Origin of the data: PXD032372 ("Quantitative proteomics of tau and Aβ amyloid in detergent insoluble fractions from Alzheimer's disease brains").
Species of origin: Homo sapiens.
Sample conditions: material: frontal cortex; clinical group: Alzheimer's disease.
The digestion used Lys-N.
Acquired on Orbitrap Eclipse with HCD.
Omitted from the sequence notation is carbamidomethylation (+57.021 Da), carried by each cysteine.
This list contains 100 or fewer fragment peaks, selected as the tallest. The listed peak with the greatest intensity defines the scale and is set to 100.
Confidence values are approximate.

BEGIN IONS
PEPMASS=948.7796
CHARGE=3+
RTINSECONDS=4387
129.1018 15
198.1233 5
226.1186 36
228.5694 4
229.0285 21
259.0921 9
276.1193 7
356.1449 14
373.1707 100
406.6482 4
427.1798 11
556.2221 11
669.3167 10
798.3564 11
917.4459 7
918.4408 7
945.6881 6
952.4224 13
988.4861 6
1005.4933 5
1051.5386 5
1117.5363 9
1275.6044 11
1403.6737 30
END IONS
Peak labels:
internal QP-CO	198.12
internal QP	226.12
y2-NH3	259.09
y2	276.12
y3-NH3	356.14
y3	373.17
internal PEAE	427.18
internal PEAEE	556.22
b9	917.45
b10	988.49
b11	1117.54
b13	1275.60
b14	1403.67
Ranking: {"KIGTETTEGAESAQPEAEELEATVPQE": 0.90}
Elemental formula: C118H190N30O51 | Calculated mass: 2843.3196 Da | Matched intensity: 72% | Bond coverage: 7 of 26 | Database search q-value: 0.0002 | Protein's organism: Homo sapiens | Precursor neutral mass: 2843.317 Da